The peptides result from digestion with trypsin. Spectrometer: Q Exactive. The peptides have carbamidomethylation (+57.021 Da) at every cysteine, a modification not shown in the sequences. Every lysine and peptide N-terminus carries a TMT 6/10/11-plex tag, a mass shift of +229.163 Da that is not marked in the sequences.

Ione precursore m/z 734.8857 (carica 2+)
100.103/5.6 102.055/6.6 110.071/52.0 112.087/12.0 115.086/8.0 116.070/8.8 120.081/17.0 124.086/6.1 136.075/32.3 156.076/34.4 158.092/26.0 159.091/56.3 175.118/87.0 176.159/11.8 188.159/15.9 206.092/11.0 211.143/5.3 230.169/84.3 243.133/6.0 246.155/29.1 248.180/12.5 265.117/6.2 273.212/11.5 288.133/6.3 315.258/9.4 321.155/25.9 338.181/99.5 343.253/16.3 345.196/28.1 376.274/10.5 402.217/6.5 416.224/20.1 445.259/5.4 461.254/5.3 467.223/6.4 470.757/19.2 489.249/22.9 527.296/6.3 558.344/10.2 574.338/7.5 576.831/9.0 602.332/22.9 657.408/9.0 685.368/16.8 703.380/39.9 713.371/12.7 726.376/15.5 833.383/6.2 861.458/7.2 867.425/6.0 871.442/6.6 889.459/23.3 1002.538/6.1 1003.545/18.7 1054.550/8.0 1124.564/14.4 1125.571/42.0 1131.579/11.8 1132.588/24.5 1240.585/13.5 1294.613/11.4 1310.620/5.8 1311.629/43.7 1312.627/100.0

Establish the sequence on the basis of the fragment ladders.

The precursor sits at m/z 734.8857 with charge 2+, so the neutral mass is 1467.757 Da.

Series: y; read from: C-terminus; start: water plus a proton (19.018):
y1 175.118: +156.100 = R
y2 338.181: +163.063 = Y
y3 467.223: +129.042 = E
y 867.425: +400.202 = an open gap
y 1124.564: +257.139 = perhaps R + T (order unknown)
From the final y ion to the whole peptide (MH+): 344.20 = D with the terminal +229.16

Reading the b ions from the N-terminus, with a proton (1.007) as the start:
b1 345.196: +344.189 = D with the terminal +229.16
b2 402.217: +57.021 = G
b3 489.249: +87.032 = S
b4 602.332: +113.083 = L/I
b5 703.380: +101.048 = T
b6 889.459: +186.079 = W
b7 1002.538: +113.079 = L/I
b8 1131.579: +129.041 = E
Subtracting water and the last b ion from MH+: 319.17 = perhaps R + Y (order unknown)

The match is DGSITWLEYR (calculated mass 1467.756 Da). The masses do not tell L from I, so that choice is not read from the ladders.

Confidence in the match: 99%
Peak assignments: 175.118 = y1 | 338.181 = y2 | 467.223 = y3 | 867.425 = y6 | 1124.564 = y9 | 345.196 = b1 | 402.217 = b2 | 489.249 = b3 | 602.332 = b4 | 703.380 = b5 | 889.459 = b6 | 1002.538 = b7 | 1131.579 = b8 | 158.092 = y1-NH3 | 321.155 = y2-NH3 | 685.368 = b5-H2O | 871.442 = b6-H2O | 461.254 = a3 | 574.338 = a4 | 861.458 = a6 | 243.133 = internal LE | 288.133 = internal TW | 102.055 = imm E | 112.087 = imm R-NH3 | 136.075 = imm Y | 159.091 = imm W | 230.169 = whole tag